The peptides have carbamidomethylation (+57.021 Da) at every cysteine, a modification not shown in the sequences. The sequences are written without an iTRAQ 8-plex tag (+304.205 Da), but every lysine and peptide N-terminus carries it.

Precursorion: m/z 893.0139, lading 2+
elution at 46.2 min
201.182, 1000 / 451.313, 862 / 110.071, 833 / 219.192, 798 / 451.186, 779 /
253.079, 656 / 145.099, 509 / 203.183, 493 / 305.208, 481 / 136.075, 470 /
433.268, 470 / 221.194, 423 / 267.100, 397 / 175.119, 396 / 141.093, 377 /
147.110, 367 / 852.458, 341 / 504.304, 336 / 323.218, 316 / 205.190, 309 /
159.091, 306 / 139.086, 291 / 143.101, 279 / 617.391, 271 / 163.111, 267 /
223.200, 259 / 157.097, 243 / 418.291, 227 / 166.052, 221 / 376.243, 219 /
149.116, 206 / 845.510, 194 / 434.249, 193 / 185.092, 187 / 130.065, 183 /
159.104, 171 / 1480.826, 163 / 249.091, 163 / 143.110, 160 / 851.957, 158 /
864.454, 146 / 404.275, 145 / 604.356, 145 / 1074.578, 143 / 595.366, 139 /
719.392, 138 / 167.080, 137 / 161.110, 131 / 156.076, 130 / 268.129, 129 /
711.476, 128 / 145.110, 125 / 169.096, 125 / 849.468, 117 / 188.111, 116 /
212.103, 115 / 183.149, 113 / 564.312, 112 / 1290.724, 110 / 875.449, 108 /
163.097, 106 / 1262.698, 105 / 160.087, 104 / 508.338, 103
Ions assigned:
451.313 → y1+
711.476 → y3+
433.268 → b1+
504.304 → b2+
617.391 → b3+
845.510 → b5+
1074.578 → b7+
Best hit: QAILDNDFLK (fairly confident, 90%)
Formula: C67[13C]14H133N19[15N]2O23 | Mass error: -9.0 ppm | Intensity explained: 13% | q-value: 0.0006 | Protein: cAMP-dependent protein kinase type II-alpha regulatory subunit (C7M84_004347, A0A423TKM0) | Organism: Penaeus vannamei

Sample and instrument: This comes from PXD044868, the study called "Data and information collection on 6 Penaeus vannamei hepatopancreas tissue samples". Sampled organism(s): Penaeus vannamei. Sample details: material: hepatopancreas; treatment: white spot syndrome virus infection; time: 12 h post infection. Proteolytic enzyme: trypsin. Acquisition instrument: Q Exactive HF.